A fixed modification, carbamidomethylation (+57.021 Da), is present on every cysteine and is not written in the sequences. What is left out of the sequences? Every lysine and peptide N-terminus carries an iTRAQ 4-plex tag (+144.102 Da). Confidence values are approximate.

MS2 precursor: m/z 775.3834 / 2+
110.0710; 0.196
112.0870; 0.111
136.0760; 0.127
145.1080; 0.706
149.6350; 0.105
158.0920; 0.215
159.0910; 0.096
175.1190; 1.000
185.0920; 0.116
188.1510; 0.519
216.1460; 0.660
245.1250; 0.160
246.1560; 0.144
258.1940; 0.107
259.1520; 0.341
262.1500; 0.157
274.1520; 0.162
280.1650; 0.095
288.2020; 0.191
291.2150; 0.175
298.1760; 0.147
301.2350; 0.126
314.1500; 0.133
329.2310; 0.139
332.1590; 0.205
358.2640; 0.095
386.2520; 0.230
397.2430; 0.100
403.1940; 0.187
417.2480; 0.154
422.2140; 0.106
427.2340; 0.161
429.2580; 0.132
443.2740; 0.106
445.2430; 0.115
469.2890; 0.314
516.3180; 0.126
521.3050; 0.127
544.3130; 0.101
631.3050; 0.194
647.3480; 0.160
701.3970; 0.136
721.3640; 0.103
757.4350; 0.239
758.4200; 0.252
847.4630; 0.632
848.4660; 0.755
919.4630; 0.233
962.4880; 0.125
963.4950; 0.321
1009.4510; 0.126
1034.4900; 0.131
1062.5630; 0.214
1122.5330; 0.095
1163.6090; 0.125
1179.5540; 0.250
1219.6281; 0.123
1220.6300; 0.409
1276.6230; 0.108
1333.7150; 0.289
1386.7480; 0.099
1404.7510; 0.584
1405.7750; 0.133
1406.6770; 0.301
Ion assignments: 112.09 = Imm-R-NH3 | 145.11 = whole tag | 158.09 = y(1)-NH3 | 159.09 = Imm-W | 175.12 = y(1) | 246.16 = a(1) | 274.15 = b(1) | 288.20 = y(2) | 403.19 = b(2) | 417.25 = y(3) | 631.31 = b(4) | 919.46 = y(7) | 1034.49 = y(8) | 1276.62 = y(10)
Suggested sequence: EEIDWTTNELR (99%)
Precursor error: -1.3 ppm | Matched intensity: 25% | Protein match: Syntaxin-6 (Stx6, Q9JKK1) | Position in protein: 41-51 | Protein's organism: Mus musculus | Neutral mass: 1548.752 Da | Order taken from the database: W5-N8

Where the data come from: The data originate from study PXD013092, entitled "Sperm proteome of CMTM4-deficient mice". Sample from Mus musculus. Sample details: material: sperm; itraq mix: Cmtm4 knockout and wild type. The digest was prepared with trypsin. Source instrument: Q Exactive.